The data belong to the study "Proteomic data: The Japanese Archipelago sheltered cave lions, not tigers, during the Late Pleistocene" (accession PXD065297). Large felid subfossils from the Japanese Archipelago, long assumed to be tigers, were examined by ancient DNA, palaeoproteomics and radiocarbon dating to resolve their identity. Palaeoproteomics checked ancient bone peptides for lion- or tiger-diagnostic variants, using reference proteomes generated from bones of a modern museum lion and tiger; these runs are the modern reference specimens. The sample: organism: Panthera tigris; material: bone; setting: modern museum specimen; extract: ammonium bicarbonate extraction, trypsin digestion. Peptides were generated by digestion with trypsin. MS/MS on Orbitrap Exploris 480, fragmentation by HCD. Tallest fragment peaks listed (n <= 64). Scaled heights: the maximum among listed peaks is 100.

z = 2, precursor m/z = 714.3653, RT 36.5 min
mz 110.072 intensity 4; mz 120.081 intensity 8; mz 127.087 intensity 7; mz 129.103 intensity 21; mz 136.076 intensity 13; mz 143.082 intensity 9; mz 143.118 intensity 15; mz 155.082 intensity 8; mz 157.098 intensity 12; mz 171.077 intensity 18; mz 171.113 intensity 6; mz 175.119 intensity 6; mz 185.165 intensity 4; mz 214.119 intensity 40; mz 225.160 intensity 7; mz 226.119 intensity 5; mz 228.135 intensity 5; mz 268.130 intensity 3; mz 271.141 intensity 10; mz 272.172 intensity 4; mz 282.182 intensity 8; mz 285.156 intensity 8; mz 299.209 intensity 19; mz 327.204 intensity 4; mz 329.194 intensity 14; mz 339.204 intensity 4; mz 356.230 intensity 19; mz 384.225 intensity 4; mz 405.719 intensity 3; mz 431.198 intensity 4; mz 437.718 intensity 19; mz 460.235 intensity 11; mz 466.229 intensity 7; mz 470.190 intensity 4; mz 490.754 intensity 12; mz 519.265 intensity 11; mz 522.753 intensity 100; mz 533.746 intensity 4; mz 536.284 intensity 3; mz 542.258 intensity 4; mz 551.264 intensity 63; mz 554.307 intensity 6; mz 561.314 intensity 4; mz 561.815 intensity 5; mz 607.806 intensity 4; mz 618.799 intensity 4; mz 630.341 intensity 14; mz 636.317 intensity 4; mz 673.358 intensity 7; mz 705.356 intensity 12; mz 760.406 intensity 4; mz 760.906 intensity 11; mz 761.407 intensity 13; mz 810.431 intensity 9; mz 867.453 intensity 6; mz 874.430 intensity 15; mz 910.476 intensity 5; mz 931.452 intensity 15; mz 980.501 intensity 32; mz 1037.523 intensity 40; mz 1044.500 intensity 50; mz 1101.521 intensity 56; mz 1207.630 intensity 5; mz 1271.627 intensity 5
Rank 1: GVGLGP[Oxidation]GPM[Oxidation]GLMGPR (confidence 70%) or GVGLGP[Oxidation]GP[Oxidation]MGLMGPR (confidence 20%)
Same sequence; the site is what is uncertain.
Protein: Collagen type I alpha 2 chain (COL1A2, A0A8C8XMR9)
Peaks accounted for for the first candidate: 127.087 (int(GP-28)) | 129.103 (a2) | 143.082 (int(GP[Oxidation]-28)) | 143.118 (int(GL-28)) | 155.082 (int(GP)) | 157.098 (b2) | 171.077 (int(GP[Oxidation])) | 171.113 (int(GL)) | 175.119 (y1) | 214.119 (b3) | 228.135 (int(GLG)) | 268.130 (int(P[Oxidation]GP)) | 272.172 (y2) | 299.209 (a4) | 327.204 (b4) | 329.194 (y3) | 356.230 (a5) | 384.225 (b5) | 405.719 (y8-64^2) | 437.718 (y8^2) | 460.235 (y4) | 466.229 (y9^2) | 490.754 (y10-64^2) | 519.265 (y11-64^2) | 522.753 (y10^2) | 536.284 (b7-18) | 551.264 (y11^2) | 607.806 (y12^2) | 630.341 (y6) | 636.317 (y13^2) | 705.356 (precursor-18^2) | 810.431 (y8-64) | 867.453 (y9-64) | 874.430 (y8) | 931.452 (y9) | 980.501 (y10-64) | 1037.523 (y11-64) | 1044.500 (y10) | 1101.521 (y11) | 1207.630 (y13-64) | 1271.627 (y13)